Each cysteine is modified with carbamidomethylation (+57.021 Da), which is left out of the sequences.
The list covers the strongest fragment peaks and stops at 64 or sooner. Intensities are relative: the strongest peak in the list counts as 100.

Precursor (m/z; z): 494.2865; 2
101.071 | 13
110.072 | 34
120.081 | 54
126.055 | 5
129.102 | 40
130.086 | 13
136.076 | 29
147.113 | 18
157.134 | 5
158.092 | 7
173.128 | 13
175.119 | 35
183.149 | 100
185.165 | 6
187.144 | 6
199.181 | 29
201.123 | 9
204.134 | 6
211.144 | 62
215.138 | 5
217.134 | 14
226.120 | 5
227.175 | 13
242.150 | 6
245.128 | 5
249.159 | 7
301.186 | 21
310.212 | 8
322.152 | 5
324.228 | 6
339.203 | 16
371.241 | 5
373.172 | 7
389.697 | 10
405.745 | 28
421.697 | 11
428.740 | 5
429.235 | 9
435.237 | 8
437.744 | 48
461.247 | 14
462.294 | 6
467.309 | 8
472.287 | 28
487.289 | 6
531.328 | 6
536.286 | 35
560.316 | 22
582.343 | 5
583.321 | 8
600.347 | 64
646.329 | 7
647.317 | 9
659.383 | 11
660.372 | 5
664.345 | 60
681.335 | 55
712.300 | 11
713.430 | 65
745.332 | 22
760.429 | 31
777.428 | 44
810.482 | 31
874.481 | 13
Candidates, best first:
  LPLQTIM[+15.9949]R (99%)
Molecular formula: C43H78N12O12S; Error: +0.2 ppm; Explained intensity: 54%; Bonds covered: 7 of 7; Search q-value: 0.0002; From protein: Protein HID1 (HID1, Q8IV36); Neutral mass: 986.558 Da; Order not shown by the fragments: none
Identified fragments:
Imm-Q	101.071
y1-NH3	158.092
y1	175.119
a2	183.149
b2	211.144
y2	322.152
b3	324.228
internal-PLQ	339.203
y3-CH4SO	371.241
y7-CH4SO(2+)	405.745
y7-H2O(2+)	428.740
y7-NH3(2+)	429.235
y3	435.237
y7(2+)	437.744
y4-CH4SO	472.287
y4	536.286
y5-CH4SO	600.347
y5-H2O	646.329
y5-NH3	647.317
y5	664.345
y6-CH4SO	713.430
y6	777.428
y7-CH4SO	810.482
y7	874.481

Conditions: Sample species: Homo sapiens. Conditions of this sample: strain: VCaP; material: prostate cancer cell line. Proteins were subjected to digestion with trypsin. Recorded with HCD fragmentation (instrument: Q Exactive Plus).